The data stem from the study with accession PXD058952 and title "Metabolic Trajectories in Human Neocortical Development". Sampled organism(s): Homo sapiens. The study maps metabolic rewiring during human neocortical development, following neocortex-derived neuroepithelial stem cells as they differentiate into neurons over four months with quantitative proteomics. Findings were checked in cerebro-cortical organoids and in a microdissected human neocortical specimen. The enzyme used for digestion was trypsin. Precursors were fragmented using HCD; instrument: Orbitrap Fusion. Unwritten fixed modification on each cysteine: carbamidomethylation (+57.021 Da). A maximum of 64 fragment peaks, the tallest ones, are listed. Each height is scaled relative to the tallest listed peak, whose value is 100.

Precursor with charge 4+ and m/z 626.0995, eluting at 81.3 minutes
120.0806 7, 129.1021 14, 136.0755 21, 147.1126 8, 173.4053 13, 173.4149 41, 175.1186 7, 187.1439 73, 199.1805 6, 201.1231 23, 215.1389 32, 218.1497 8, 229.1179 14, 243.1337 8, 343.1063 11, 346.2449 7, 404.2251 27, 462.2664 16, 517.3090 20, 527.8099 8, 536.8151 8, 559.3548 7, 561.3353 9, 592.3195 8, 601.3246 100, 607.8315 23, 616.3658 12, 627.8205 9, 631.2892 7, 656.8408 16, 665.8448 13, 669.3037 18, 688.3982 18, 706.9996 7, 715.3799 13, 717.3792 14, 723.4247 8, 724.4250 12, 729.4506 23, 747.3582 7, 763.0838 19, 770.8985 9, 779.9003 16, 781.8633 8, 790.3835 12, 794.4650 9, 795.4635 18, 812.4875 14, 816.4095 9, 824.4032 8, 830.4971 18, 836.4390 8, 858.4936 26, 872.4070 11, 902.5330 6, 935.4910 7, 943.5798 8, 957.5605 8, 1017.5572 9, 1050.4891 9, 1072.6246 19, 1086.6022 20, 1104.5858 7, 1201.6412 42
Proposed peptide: TLTGK(me)TITLEVEPSDTIENVKAK [0.85]
Modifications: methylation on K5 | Elemental formula: C109H189N27O39 | Intensity explained: 58% | Backbone bonds with an ion: 16 of 22 | Residues the ladder does not order: T1-L2, T3-T6, T16-I17, N19-V20
Assigned peaks: 129.1021 y1-18; 147.1126 y1; 187.1439 a2; 201.1231 y2-17; 215.1389 b2; 218.1497 y2; 229.1179 EV internal; 243.1337 LE internal; 346.2449 y3; 527.8099 b10-18^2; 536.8151 b10^2; 559.3548 y5; 592.3195 y11-18^2; 601.3246 y11^2; 616.3658 b6; 656.8408 y12-18^2; 665.8448 y12^2; 688.3982 y6; 715.3799 y13^2; 729.4506 b7; 763.0838 y21^3; 770.8985 y14-18^2; 779.9003 y14^2; 812.4875 b8-18; 830.4971 b8; 836.4390 y15^2; 902.5330 y8; 943.5798 b9; 1017.5572 y9; 1072.6246 b10; 1104.5858 y10; 1201.6412 y11